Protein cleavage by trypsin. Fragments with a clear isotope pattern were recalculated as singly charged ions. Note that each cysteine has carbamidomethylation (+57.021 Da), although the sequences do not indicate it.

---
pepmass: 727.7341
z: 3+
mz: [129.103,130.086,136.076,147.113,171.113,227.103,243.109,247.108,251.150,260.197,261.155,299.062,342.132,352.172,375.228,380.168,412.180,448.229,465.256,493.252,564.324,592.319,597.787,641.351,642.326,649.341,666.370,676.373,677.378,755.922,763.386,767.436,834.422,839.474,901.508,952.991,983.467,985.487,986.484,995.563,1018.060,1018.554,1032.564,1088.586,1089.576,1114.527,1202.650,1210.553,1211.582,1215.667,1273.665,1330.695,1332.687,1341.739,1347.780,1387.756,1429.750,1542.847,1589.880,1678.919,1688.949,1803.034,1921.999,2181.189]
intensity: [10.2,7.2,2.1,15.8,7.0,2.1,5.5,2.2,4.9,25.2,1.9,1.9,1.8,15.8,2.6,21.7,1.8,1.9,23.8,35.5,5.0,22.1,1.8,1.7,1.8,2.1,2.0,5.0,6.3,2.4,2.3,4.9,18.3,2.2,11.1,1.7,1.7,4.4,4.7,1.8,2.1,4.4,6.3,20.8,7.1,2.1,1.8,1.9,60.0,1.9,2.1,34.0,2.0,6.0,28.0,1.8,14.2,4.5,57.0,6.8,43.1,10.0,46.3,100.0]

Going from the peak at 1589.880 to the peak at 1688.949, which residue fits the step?
That is a gap of 99.069, so it matches valine (V) (residue mass 99.068).

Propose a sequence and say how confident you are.
AGGGHLVGGGAPGVVRPAPAQDIK, secure

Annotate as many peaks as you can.
129.103: y1-H2O; 130.086: y1-NH3; 147.113: y1; 243.109: b4; 251.150: internal HL; 260.197: y2; 352.172: a5; 375.228: y3; 380.168: b5; 412.180: internal PAQD; 465.256: a6; 493.252: b6; 564.324: a7; 592.319: b7; 649.341: b8; 755.922: b18²⁺; 763.386: b10; 834.422: b11; 952.991: b22-NH3²⁺; 995.563: y9; 1018.554: y22-NH3²⁺; 1347.780: y13; 1589.880: y17; 1678.919: b20; 1688.949: y18; 1921.999: b22; 2181.189: prec

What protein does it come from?
Kinesin-like protein (LOC113504608, A0A7E5WR31, Trichoplusia ni), residues 931 to 954.

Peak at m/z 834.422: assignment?
Assignment for m/z 834.422: b11, i.e. the first 11 residues (AGGGHLVGGGA), charge 1+.